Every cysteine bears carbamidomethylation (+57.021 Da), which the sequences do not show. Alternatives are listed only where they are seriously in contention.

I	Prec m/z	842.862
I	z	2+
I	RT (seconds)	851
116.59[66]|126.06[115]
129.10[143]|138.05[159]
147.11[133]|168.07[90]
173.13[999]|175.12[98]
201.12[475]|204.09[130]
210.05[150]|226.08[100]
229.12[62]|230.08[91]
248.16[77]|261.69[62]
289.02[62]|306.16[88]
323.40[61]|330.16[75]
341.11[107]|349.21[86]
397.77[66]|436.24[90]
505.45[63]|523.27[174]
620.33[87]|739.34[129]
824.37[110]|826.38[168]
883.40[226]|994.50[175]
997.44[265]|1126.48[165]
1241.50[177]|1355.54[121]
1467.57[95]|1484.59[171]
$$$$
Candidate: TVENDENGSSESSTTK 0.99
Modified residues: none
Monoisotopic mass: 1683.7071 Da
Share of listed intensity explained: 69%
Protein: Ovule protein (CELE_K03H1.7, Q21196)
Protein's organism: Caenorhabditis elegans
Measured neutral mass: 1683.709 Da
Peaks accounted for: y1 at 147.11; y2 at 248.16; y3 at 349.21; y4 at 436.24; y5 at 523.27; y7 at 739.34; y8 at 826.38; y9 at 883.40; y10 at 997.44; y11 at 1126.48; y12 at 1241.50; y13 at 1355.54; y14 at 1484.59; b2 at 201.12; b3 at 330.16; y1-H2O at 129.10; y14-NH3 at 1467.57; a2 at 173.13; internal-VE at 229.12; internal-ND at 230.08

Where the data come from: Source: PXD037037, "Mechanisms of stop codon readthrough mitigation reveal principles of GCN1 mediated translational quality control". The study's record names Caenorhabditis elegans and Homo sapiens. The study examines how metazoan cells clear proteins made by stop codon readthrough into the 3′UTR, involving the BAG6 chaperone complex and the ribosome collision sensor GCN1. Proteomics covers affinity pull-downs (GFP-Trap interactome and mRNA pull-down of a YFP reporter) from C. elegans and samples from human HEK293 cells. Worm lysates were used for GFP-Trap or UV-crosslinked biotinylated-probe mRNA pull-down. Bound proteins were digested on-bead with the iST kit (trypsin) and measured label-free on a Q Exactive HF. Digestion was done with trypsin. For these measurements the instrument was Q Exactive HF and fragmentation was done by HCD.